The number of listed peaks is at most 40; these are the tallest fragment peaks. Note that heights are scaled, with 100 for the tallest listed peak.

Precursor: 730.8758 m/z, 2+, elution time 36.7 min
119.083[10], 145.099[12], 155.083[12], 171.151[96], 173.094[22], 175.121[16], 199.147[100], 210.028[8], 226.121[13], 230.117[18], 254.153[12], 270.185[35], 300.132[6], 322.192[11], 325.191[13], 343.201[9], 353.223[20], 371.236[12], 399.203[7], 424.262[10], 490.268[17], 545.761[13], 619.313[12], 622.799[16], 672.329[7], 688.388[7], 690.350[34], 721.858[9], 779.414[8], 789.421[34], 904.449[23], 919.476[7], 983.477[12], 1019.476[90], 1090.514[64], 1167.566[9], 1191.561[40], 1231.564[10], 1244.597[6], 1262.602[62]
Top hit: VVATAN(+0.98)DVAESVER
Confidence: 0.99
PTMs: deamidation on N6; Explained intensity: 83%; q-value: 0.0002; Order not fixed by the main ion series: S11-E13
Annotated peaks: 199.15 b(2)+, 171.15 a(2)+, 1019.48 y(9)+, 1090.51 y(10)+, 1262.60 y(12)+, 1191.56 y(11)+, 270.19 b(3)+, 690.35 y(6)+, 789.42 y(7)+, 904.45 y(8)+, 173.09 internal AT, 353.22 b(4)-H2O+, 490.27 y(4)+, 175.12 y(1)+, 622.80 y(12)-H2O++, 545.76 y(10)++, 371.24 b(4)+, 145.10 internal AT-CO, 619.31 y(5)+, 155.08 internal AT-H2O, 424.26 b(5)-H2O+, 343.20 internal VATA, 672.33 b(7)+, 1244.60 y(12)-H2O+

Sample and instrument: Recorded for this sample: material: bacterial cells; medium: meat simulation medium; time: exponential growth phase. Protease used: trypsin. The mass spectrometer used was Q Exactive HF-X, with HCD as the fragmentation method.